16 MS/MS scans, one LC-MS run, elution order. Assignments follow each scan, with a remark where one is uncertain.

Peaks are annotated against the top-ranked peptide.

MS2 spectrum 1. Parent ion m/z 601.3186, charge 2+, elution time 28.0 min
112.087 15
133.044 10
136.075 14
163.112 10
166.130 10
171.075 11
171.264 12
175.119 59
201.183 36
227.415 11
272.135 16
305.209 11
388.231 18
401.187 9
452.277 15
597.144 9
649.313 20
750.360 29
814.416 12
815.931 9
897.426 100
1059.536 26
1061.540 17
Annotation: y1 at 175.119; y6 at 750.360; y5 at 649.313; y3 at 388.231; y2-NH3 at 272.135; b1 at 452.277; immonium R-NH3 at 112.087; b4 at 814.416; immonium C(cam) at 133.044
Hits: {"[iTRAQ8plex]-FTC[Carbamidomethyl]TVNR": "likely"}
Precursor neutral mass: 1200.623 Da

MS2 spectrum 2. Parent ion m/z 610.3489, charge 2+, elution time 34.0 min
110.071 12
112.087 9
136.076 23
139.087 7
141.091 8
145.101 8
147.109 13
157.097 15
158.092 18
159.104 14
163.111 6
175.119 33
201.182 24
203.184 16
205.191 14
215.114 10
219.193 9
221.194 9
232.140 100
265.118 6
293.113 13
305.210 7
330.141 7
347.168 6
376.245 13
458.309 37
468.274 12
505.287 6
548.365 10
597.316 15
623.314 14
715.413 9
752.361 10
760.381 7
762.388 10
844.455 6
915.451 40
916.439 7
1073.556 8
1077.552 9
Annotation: y4 at 458.309; y1 at 175.119; y1-NH3 at 158.092; b1 at 376.245; b5 at 762.388; immonium R-NH3 at 112.087; y7 at 715.413; y8 at 844.455; b2 at 505.287
Hits: {"[iTRAQ8plex]-AEAADLGLR": "possible"}
Precursor neutral mass: 1218.683 Da

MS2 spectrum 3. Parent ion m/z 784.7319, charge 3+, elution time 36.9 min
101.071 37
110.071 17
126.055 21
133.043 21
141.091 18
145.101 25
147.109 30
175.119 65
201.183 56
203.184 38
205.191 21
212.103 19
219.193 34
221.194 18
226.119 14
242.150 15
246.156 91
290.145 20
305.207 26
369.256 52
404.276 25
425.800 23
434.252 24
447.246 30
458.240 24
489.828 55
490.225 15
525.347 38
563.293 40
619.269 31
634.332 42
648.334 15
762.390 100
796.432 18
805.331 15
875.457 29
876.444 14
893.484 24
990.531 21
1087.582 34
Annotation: none
Hits: not identified
Precursor neutral mass: 2351.174 Da

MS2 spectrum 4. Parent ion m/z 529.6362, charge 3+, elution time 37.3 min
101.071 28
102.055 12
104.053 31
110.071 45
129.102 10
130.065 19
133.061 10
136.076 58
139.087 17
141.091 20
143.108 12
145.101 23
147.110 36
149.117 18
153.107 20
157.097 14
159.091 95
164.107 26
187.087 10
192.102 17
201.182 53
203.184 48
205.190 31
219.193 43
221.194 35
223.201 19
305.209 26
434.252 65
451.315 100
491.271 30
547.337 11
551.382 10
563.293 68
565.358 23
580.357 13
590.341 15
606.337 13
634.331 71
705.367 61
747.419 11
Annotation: y1 at 451.315; b3 at 634.331; b2 at 563.293; b1 at 434.252; immonium Q at 101.071; cleaved tag at 305.209; a3 at 606.337; immonium E at 102.055; b4 at 747.419
Hits: {"[iTRAQ8plex]-EEAIQNFK[iTRAQ8plex]": "likely"}
Precursor neutral mass: 1585.887 Da

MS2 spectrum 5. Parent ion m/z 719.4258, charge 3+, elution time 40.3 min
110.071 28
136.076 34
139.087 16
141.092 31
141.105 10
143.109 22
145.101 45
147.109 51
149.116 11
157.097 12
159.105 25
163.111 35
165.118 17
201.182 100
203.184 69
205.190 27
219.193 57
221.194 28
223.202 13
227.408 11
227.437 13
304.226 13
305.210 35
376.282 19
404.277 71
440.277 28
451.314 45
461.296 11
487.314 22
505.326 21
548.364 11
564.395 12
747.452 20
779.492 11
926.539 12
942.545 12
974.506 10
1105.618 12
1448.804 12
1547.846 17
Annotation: none
Hits: unassigned
Precursor neutral mass: 2155.256 Da

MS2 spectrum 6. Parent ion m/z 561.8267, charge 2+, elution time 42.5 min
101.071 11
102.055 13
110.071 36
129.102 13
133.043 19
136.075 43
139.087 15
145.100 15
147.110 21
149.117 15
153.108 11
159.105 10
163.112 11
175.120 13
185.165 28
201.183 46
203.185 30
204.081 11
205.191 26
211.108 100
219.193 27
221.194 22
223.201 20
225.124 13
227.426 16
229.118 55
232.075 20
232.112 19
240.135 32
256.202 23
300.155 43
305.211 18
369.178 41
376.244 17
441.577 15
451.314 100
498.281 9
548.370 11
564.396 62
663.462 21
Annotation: y1 at 451.314; b2-H2O at 211.108; y2 at 564.396; b2 at 229.118; b3 at 300.155; y3 at 663.462; immonium C(cam) at 133.043; cleaved tag at 305.211; a1 at 102.055
Hits: {"[Acetyl]-SVAC[Carbamidomethyl]VLK[iTRAQ8plex]": "possible"}
Precursor neutral mass: 1121.639 Da

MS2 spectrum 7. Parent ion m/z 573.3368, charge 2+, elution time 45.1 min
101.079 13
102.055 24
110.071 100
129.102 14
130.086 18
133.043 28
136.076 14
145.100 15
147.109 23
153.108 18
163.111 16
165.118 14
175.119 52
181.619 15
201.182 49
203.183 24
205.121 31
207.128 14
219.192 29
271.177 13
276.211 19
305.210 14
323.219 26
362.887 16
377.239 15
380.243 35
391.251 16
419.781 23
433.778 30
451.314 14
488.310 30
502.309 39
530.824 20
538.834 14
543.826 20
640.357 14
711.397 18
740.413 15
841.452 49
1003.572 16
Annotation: y1 at 175.119; b4 at 711.397; y6 at 740.413; cleaved tag at 305.210; b3 at 640.357; y2-NH3 at 271.177
Hits: {"[iTRAQ8plex]-TSFAFLR": "likely"}
Precursor neutral mass: 1144.659 Da

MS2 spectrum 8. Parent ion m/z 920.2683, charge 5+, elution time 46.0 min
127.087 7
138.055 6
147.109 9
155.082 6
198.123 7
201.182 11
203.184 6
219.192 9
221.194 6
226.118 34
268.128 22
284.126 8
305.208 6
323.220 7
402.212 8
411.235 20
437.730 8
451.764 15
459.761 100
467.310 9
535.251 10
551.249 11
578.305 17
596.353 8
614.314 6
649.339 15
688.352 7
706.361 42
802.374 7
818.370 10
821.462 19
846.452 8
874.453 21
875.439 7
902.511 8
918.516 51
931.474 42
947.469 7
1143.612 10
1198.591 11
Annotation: none
Hits: no reliable match
Precursor neutral mass: 4596.305 Da

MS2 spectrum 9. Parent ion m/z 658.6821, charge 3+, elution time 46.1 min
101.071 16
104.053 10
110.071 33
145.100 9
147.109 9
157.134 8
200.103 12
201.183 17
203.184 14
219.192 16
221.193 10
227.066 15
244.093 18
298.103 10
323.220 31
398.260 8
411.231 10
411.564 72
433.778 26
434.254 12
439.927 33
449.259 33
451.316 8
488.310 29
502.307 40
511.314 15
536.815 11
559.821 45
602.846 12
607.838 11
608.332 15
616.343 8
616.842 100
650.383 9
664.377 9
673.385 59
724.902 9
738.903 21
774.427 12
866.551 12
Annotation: none
Hits: not identified
Precursor neutral mass: 1973.024 Da

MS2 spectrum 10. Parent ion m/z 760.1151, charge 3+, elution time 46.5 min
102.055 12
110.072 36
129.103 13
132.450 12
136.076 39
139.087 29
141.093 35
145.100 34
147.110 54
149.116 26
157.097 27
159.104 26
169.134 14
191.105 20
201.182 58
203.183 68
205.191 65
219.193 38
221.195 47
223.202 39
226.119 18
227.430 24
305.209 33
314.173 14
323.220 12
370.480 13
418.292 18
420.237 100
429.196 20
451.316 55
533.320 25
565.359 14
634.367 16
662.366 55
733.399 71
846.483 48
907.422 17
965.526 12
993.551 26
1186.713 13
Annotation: b1 at 420.237; b4 at 733.399; b3 at 662.366; y1 at 451.316; b5 at 846.483; cleaved tag at 305.209; b6 at 993.551; b2 at 533.320; a3 at 634.367; y5 at 1186.713; immonium E at 102.055
Hits: {"[iTRAQ8plex]-DIEALFVSESK[iTRAQ8plex]K[iTRAQ8plex]": "probable"}
PTMs: an iTRAQ 8-plex tag on the N-terminus, an iTRAQ 8-plex tag on K11 and an iTRAQ 8-plex tag on K12
Bonds covered: 8 of 11
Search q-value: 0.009
Precursor neutral mass: 2277.323 Da

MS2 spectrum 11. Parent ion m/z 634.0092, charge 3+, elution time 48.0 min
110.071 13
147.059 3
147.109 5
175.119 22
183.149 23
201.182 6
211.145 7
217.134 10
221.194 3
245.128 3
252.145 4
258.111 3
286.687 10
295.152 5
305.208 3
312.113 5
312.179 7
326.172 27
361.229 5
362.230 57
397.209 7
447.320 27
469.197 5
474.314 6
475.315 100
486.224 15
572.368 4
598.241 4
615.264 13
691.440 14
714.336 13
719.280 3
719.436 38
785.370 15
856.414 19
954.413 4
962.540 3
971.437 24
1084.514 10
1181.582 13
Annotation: b2 at 475.315; b1 at 362.230; b4 at 719.436; a2 at 447.320; int(VEP) at 326.172; y1 at 175.119; a4 at 691.440; y10 at 1181.582; int(PF-CO) at 217.134; b3 at 572.368; int(PF) at 245.128
Hits: {"[iTRAQ8plex]-GLPFPRVEPSPEDR": "unlikely"}
Precursor neutral mass: 1899.006 Da

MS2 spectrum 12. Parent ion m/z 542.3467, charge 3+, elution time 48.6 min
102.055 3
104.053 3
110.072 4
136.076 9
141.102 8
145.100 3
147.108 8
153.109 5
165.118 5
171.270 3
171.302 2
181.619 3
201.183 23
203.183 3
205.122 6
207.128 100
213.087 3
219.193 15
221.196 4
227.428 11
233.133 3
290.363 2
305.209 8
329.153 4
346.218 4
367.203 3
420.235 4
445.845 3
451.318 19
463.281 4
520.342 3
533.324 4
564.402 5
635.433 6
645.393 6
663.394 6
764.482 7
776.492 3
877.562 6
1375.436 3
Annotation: none
Hits: unassigned
Precursor neutral mass: 1624.018 Da

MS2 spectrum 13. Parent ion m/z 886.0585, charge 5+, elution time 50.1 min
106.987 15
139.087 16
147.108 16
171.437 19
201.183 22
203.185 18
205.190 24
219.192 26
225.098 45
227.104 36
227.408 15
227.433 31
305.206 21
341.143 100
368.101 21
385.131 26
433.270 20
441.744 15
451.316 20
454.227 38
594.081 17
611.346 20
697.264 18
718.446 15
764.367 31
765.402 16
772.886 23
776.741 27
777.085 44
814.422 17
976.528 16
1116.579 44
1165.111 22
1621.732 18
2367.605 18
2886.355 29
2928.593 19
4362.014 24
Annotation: none
Hits: unassigned
Precursor neutral mass: 4425.256 Da

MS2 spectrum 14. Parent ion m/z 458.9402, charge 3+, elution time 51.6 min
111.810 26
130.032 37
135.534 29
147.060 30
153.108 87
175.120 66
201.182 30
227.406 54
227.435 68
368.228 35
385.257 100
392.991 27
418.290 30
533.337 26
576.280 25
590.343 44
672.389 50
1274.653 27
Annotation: none
Hits: no confident match
Precursor neutral mass: 1373.799 Da

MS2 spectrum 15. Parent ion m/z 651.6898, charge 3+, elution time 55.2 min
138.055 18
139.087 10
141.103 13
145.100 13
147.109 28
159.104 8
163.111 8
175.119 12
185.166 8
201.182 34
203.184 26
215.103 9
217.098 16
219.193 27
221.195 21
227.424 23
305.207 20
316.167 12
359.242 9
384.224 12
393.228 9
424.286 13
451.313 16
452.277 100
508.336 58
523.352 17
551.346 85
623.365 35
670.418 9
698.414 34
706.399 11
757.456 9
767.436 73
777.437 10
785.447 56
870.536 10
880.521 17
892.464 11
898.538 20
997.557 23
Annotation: none
Hits: no confident match
Precursor neutral mass: 1952.048 Da

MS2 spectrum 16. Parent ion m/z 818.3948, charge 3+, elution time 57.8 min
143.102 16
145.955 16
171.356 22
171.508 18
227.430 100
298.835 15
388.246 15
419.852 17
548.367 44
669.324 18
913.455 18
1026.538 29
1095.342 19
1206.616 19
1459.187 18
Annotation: none
Hits: no peptide assigned
Precursor neutral mass: 2452.163 Da

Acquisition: The sample material stems from Capra hircus. The sample: strain: Anhui white goat; material: ovary; itraq mix: prepubertal and pubertal ovaries. The sample was digested using trypsin. The experiment used Q Exactive HF as its mass spectrometer.